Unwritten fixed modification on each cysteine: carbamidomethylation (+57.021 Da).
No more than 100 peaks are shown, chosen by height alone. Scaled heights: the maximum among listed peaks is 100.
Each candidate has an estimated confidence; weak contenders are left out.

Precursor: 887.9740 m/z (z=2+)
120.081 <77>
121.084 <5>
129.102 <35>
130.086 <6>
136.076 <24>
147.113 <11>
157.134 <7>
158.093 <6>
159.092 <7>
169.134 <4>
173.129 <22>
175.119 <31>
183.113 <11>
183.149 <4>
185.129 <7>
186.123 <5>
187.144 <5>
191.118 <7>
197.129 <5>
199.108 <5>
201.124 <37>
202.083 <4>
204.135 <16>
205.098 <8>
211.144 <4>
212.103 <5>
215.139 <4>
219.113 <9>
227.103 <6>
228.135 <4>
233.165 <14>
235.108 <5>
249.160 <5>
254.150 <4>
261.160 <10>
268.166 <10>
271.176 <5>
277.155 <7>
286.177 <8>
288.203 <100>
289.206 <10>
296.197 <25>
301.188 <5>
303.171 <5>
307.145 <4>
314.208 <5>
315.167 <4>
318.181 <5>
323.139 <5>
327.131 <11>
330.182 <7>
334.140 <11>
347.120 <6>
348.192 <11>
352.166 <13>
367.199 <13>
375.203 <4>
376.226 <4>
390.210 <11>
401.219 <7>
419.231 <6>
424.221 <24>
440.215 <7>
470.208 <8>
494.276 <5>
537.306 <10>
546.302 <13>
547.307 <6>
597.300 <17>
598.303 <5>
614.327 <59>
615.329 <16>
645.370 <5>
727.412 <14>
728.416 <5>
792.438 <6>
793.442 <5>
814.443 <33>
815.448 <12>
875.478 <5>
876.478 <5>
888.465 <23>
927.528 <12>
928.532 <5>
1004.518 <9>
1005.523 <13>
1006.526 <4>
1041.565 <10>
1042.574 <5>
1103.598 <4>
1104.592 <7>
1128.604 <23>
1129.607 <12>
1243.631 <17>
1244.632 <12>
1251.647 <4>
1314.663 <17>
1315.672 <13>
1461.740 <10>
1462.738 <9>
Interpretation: ISIFADSNLSLPNDLR
Posterior probability: 99%
Other possibilities: none
Mods: none
Formula: C78H127N21O26
Calculated mass: 1773.9261 Da
Precursor mass error: +4.1 ppm
Bonds covered: 12 of 15
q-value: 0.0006
Precursor neutral mass: 1773.933 Da
Order taken from the database: I1-S2, P12-D14
Interpreted peaks: 120.081 (imm(F)); 121.084 (imm(F) isotope); 158.093 (y1-NH3); 173.129 (a2); 175.119 (y1); 183.113 (b2-H2O); 183.149 (int. LP-CO); 191.118 (int. FA-CO); 201.124 (b2); 202.083 (int. SN); 211.144 (int. LP); 212.103 (int. PN); 219.113 (int. FA); 228.135 (int. NL); 233.165 (int. IF-CO); 261.160 (int. IF); 271.176 (y2-NH3); 288.203 (y2); 289.206 (y2 isotope); 296.197 (b3-H2O); 314.208 (b3); 315.167 (int. SNL); 327.131 (int. PND); 330.182 (int. SIF-H2O); 334.140 (int. FAD); 348.192 (int. SIF); 419.231 (int. SIFA); 440.215 (int. LPND); 597.300 (y5-NH3); 598.303 (y5-NH3 isotope); 614.327 (y5); 615.329 (y5 isotope); 727.412 (y6); 728.416 (y6 isotope); 814.443 (y7); 815.448 (y7 isotope); 927.528 (y8); 928.532 (y8 isotope); 1041.565 (y9); 1042.574 (y9 isotope); 1128.604 (y10); 1129.607 (y10 isotope); 1243.631 (y11); 1244.632 (y11 isotope); 1314.663 (y12); 1315.672 (y12 isotope); 1461.740 (y13); 1462.738 (y13 isotope)

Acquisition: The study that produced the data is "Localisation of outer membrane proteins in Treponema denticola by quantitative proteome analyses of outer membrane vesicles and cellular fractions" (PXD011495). Species sampled: Treponema denticola ATCC 35405. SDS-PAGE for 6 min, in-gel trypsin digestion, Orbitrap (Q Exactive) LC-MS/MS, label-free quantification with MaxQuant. Digestion protease: trypsin. These are HCD spectra acquired on Q Exactive.